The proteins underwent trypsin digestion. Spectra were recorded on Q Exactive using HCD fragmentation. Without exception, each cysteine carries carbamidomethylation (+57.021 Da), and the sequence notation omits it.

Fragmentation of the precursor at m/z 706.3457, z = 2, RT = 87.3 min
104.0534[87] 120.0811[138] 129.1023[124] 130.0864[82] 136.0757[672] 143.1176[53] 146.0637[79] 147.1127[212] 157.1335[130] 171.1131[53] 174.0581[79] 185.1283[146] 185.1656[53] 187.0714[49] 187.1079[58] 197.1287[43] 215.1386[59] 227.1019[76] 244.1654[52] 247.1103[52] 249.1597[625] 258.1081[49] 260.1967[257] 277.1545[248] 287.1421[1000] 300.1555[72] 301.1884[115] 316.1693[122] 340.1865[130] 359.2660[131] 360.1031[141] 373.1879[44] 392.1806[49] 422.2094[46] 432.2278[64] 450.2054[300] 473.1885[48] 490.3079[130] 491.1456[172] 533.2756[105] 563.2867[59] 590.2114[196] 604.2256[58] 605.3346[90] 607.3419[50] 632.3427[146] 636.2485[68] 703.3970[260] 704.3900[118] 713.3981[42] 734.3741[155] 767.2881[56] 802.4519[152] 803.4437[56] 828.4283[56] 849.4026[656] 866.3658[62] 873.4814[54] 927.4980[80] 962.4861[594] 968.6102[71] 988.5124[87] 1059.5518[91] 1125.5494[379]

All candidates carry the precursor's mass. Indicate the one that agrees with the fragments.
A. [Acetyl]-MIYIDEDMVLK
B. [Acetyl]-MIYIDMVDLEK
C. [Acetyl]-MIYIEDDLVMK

A; [Acetyl]-MIYIDEDMVLK.

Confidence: 99%
What each peak is:
b2 287.1421
imm(Y) 136.0757
y7 849.4026
int(IY-28) 249.1597
y8 962.4861
y9 1125.5494
b3 450.2054
y2 260.1967
int(IY) 277.1545
y1 147.1127
int(DEDM) 491.1456
y6 734.3741
int(DED) 360.1031
y3 359.2660
y4 490.3079
y1-18 129.1023
y5 605.3346
imm(M) 104.0534
y1-17 130.0864
b1 174.0581
a1 146.0637
b4 563.2867
int(YID) 392.1806
int(IDED) 473.1885
a3 422.2094